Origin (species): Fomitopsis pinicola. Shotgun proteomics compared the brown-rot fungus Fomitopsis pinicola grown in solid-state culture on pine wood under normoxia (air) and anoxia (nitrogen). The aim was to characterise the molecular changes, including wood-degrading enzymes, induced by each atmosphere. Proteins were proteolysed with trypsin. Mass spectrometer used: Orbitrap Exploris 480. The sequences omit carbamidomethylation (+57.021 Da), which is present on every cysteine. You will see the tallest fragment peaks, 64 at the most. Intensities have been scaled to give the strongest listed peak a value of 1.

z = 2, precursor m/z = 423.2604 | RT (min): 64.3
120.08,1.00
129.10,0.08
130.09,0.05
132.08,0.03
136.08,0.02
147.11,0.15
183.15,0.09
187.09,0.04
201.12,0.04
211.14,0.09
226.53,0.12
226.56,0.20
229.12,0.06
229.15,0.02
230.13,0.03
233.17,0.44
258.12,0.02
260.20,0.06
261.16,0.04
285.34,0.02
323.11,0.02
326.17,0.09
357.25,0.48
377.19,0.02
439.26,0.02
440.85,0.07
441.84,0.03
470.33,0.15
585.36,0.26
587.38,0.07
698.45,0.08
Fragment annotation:
m/z 120.08: imm. F
m/z 357.25: y3+
m/z 233.17: a2+
m/z 585.36: y5+
m/z 147.11: y1+
m/z 470.33: y4+
m/z 211.14: internal LP
m/z 183.15: internal LP-CO
m/z 326.17: internal DLP
m/z 698.45: y6+
m/z 129.10: y1-H2O+
m/z 260.20: y2+
m/z 229.12: internal ID
m/z 130.09: y1-NH3+
m/z 261.16: b2+
m/z 201.12: internal ID-CO
m/z 439.26: internal IDLP
Ranking:
1. FIDLPLK (0.99)
Modifications: none | Chemical formula: C42H68N8O10 | Calculated mass: 844.5058 Da | Explained intensity: 81% | Cleavages seen: 6 of 6 | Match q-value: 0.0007 | Source protein: cytochrome-b5 reductase (FOMPIDRAFT_161535, S8E7L5) | Location: 90-96 | Observed mass: 844.506 Da | Stretches of unproven order: none